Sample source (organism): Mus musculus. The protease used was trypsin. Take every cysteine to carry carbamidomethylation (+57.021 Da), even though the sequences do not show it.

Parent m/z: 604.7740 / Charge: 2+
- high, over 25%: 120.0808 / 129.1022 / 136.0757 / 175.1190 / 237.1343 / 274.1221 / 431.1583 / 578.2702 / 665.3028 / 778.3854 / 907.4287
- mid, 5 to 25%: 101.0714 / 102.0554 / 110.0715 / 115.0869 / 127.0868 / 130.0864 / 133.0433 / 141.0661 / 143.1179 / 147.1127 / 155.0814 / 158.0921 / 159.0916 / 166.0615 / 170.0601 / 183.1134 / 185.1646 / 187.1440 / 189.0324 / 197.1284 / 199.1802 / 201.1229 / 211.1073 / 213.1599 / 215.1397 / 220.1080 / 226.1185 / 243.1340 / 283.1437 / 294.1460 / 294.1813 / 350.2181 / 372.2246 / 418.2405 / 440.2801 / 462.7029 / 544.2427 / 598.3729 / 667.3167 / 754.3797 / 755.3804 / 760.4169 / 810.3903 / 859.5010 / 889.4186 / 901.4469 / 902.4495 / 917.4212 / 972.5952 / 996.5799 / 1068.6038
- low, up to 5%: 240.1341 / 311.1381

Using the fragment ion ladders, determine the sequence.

The precursor, m/z 604.7740 with charge state 2+, has neutral mass 1207.533 Da.

y ions: C-terminus first, starting mass water plus a proton (19.018):
y1 175.1190: +156.1012 = R
y(n) 418.2405: +243.1215 = perhaps D + K, or R + S (order unknown)
y(n) 578.2702: +160.0297 = C(+57.02)
y(n) 665.3028: +87.0326 = S
y(n) 778.3854: +113.0826 = L/I
y(n) 907.4287: +129.0433 = E
Gap from the last y ion to MH+: 301.11 = perhaps D + W (order unknown)

b ions in order from the N-terminus, measured from a proton (1.007):
b1 189.0324: +188.0251 = C(+57.02) with the terminal +27.99
b3 431.1583: +242.1259 = perhaps E + L/I, or K + N (order unknown)
b4 544.2427: +113.0844 = L/I

The complement of y 907.4287 lies 113.09 from b 189.0324: L/I

Combined: [Formyl]-CLELSC<gap 243.1215>R. These steps give only the mass of each gap. L stands for leucine or isoleucine, which have the same mass.

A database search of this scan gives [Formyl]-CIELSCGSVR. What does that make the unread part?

The gap of 243.1215 is GSV, calculated 243.122.
The peptide's calculated mass is 1207.533 Da.

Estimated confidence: probable
Annotation: {"imm(E)": 102.0554, "imm(C(cam))": 133.0433, "y1-NH3": 158.0921, "y1": 175.1190, "b1": 189.0324, "a2": 274.1221, "y4": 418.2405, "b3": 431.1583, "b4": 544.2427, "y5": 578.2702, "y6": 665.3028, "y7": 778.3854, "y8-H2O": 889.4186, "y8": 907.4287}